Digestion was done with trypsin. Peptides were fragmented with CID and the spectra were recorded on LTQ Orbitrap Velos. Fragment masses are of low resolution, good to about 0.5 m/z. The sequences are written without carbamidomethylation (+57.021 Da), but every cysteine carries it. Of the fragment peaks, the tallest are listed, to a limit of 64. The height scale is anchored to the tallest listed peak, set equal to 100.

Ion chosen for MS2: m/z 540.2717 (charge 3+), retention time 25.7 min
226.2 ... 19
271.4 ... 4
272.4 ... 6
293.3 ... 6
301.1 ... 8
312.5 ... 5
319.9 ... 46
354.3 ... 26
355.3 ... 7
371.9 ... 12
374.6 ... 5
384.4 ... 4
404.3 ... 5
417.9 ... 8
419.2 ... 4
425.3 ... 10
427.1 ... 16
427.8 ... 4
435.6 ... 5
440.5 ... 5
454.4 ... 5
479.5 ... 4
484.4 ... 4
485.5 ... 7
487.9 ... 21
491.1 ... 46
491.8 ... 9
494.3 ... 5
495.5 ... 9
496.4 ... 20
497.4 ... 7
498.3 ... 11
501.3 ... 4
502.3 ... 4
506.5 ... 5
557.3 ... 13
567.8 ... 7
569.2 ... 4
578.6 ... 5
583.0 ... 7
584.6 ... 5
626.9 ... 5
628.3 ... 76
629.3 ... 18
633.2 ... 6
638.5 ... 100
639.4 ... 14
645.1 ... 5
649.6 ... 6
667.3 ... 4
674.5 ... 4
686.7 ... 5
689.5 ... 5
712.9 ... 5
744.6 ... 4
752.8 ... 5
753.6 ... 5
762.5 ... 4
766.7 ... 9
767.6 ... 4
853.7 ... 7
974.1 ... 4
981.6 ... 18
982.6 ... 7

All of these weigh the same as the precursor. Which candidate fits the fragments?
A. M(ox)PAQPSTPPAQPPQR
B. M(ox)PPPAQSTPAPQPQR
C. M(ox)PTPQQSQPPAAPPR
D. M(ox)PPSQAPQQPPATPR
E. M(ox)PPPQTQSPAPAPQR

D, namely M(ox)PPSQAPQQPPATPR.

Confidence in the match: firm, 99%
What each peak is: 319.9 y6 2+; 354.3 b7-H2O 2+; 491.1 b9 2+; 496.4 y9 2+; 557.3 b5; 628.3 b6; 629.3 b6 13C; 638.5 y6; 766.7 y7; 767.6 y7 13C; 981.6 b9; 982.6 b9 13C